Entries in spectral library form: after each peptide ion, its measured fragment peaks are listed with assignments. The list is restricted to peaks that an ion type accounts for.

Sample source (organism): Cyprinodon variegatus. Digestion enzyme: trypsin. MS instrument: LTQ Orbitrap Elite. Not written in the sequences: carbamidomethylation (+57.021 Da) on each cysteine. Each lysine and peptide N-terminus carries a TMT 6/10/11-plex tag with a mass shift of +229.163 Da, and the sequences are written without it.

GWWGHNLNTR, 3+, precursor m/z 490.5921
110.0715 100 immonium H
112.0869 3 immonium R-NH3
158.0924 5 y1-NH3
159.0917 42 immonium W
175.1192 16 y1
195.0879 7 internal GH
200.1394 9 internal NL-CO
228.1348 5 internal NL
230.1703 24 whole tag
252.1091 7 internal HN
259.1405 7 y2-NH3
259.1968 4 a1
276.1668 5 y2
287.1918 25 b1
373.1831 9 y3-NH3
377.7018 3 y6 2+
390.2095 9 y3
473.2709 33 b2
503.2934 16 y4
583.2852 4 y9-H2O 2+
600.3095 11 y5-NH3
617.3364 38 y5
631.3556 26 a3
659.3489 12 b3
716.3719 40 b4
754.3954 9 y6
794.3892 3 y7-NH3
811.4149 9 y7
967.4722 5 b6
Certainty: 99%

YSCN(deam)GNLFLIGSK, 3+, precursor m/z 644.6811
120.0809 31 immonium F
136.0760 4 immonium Y
230.1702 100 whole tag
287.0983 5 internal N(deam)GN
376.2763 10 y1
393.2349 7 b1
463.3068 6 y2
480.2657 9 b2
502.3178 13 y3-H2O
520.3281 51 y3
633.4143 27 y4
640.2916 13 b3
746.4959 11 y5
755.3214 21 b4
784.3509 5 a5
812.3445 20 b5
898.3911 17 a6
926.3862 78 b6
1011.4724 9 a7
1039.4624 9 b7
Certainty: 99%

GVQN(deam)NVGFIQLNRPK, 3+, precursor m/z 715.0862
101.0703 18 immonium Q
120.0810 55 immonium F
230.1702 100 whole tag
259.1969 11 a1
287.1918 47 b1
358.1354 9 internal QN(deam)N
358.2651 34 a2
376.2761 14 y1
386.2600 42 b2
457.2043 7 internal VQN(deam)N
473.3288 88 y2
514.3185 21 b3
612.4020 8 y3-NH3
629.3458 67 b4
709.4127 8 precursor-NH3 3+
726.4470 19 y4-NH3
743.3881 75 b5
743.4724 9 y4
814.4658 21 a6
839.5333 14 y5-NH3
842.4594 25 b6
856.5544 8 y5
899.4781 60 b7
967.5873 19 y6-NH3
984.6151 29 y6
1018.5537 13 a8
1046.5431 32 b8
1097.6942 16 y7
1159.6219 9 b9
1244.7542 8 y8
1284.7521 10 y9-NH3
1287.6780 8 b10
1301.7864 71 y9
1400.8440 10 y10
1514.8856 10 y11
1757.9808 20 y13
2143.2395 84 precursor
Certainty: 98%